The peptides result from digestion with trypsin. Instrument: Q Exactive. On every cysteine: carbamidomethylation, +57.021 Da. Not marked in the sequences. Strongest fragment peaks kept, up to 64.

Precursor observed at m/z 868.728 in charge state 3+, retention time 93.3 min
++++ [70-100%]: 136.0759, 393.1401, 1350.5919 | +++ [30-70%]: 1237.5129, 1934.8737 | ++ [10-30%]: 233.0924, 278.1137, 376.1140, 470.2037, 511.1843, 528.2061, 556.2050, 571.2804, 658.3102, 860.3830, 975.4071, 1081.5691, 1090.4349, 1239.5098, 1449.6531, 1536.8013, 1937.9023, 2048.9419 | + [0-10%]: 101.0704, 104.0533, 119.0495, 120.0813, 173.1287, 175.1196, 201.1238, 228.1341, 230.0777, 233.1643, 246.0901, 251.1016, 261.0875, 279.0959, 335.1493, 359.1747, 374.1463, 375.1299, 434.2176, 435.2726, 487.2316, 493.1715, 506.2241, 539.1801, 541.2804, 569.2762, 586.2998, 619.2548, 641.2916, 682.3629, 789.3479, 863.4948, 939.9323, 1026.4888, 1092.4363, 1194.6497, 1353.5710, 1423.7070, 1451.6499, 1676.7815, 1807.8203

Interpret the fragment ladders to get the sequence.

For the precursor at m/z 868.728 in charge state 3+, the neutral mass is 2603.162 Da.

In the y series, reading runs from the C-terminus and begins at water plus a proton (19.018):
y1 175.1196: +156.1018 = R
y2 335.1493: +160.0297 = C(+57.02)
y3 434.2176: +99.0683 = V
y4 571.2804: +137.0628 = H
y5 658.3102: +87.0298 = S
y6 789.3479: +131.0377 = M
y7 860.3830: +71.0351 = A
y8 975.4071: +115.0241 = D
y9 1090.4349: +115.0278 = D
y10 1237.5129: +147.0780 = F
y11 1350.5919: +113.0790 = L/I
y12 1449.6531: +99.0612 = V
y14 1676.7815: +227.1284 = tentatively A + R, or L/I + N, or Q + V, order unknown
y15 1807.8203: +131.0388 = M
From the last y ion to the intact peptide (MH+): 796.35 = a stretch that the mass alone does not identify

Take a proton (1.007) as the start and read the b series from the N-terminus:
b2 278.1137: +277.1064 = tentatively N + Y, order unknown
b3 393.1401: +115.0264 = D
b4 556.2050: +163.0649 = Y

The complement of y 1807.8203 lies 241.15 from b 556.2050: tentatively L/I + Q, order unknown

Reading, N- to C-terminus: <277.1064>DY<241.15>M<227.1284>VLFDDAMSHVCR (unresolved stretches are given as masses). L stands for leucine or isoleucine, which have the same mass.

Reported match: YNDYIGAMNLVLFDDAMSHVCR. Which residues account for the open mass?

- YN: calculated 277.106, observed 277.1064
- IGA: calculated 241.143, observed 241.15
- NL: calculated 227.127, observed 227.1284
Whole peptide: calculated 2603.161 Da, measured 2603.162.

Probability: 0.99
Peaks accounted for: imm(M) 104.0533, imm(F) 120.0813, imm(Y) 136.0759, y1 175.1196, internal NL 228.1341, internal ND 230.0777, internal MN 246.0901, internal DY-CO 251.1016, b2-NH3 261.0875, b2 278.1137, internal DY 279.0959, y2 335.1493, internal MNL 359.1747, internal GAMN 374.1463, b3-H2O 375.1299, b3-NH3 376.1140, b3 393.1401, y3 434.2176, internal NDYI 506.2241, a4 528.2061, b4-NH3 539.1801, b4 556.2050, y4 571.2804, y10++ 619.2548, y5-NH3 641.2916, y5 658.3102, y6 789.3479, y7 860.3830, y16++ 939.9323, y8 975.4071, y9 1090.4349, y10 1237.5129, y11 1350.5919, y12 1449.6531, y14 1676.7815, y15 1807.8203, y18 2048.9419